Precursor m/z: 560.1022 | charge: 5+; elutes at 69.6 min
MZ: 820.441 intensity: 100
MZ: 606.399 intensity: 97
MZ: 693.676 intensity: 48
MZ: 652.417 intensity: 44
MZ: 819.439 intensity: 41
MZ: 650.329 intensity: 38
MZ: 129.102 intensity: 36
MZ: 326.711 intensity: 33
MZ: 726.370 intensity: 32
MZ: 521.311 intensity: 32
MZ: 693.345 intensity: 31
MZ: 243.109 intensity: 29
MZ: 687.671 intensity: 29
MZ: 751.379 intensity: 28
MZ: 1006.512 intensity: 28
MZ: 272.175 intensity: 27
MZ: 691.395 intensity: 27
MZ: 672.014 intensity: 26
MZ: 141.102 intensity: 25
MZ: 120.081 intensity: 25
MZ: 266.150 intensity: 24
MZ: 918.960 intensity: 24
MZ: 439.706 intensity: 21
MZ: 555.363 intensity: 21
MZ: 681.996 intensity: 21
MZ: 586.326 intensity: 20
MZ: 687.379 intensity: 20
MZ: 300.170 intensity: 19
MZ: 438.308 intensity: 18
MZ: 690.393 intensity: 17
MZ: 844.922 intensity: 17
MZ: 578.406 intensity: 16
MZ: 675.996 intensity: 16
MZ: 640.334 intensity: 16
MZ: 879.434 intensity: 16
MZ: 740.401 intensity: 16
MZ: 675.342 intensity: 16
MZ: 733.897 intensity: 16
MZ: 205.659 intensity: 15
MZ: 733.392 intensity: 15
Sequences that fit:
#1 LKVPPAINQFTHTLDKNQTSQLM[Oxidation]R (high, 90%)
Mods: oxidation on M23
Elemental formula: C122H202N36O37S
Monoisotopic mass: 2795.4752 Da
Error: -0.2 ppm
Matched intensity: 35%
Bonds covered: 8 of 23
Neutral mass: 2795.475 Da
Matched peaks:
650.329: y5
751.379: y6
879.434: y7
675.342: y11++
844.922: y14++
693.345: y17+++
438.308: b4
606.399: b6
687.379: y6-CH4SO
578.406: a6
266.150: PPA internal
120.081: imm. F
693.676: y17+++ M+1

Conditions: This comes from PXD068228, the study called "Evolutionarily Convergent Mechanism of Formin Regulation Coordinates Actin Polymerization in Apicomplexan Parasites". Sample source (organism): Toxoplasma gondii ME49. Sample details: strain: ME49; extract: in-gel tryptic digest. The digest was prepared with trypsin. Instrument | Orbitrap Eclipse.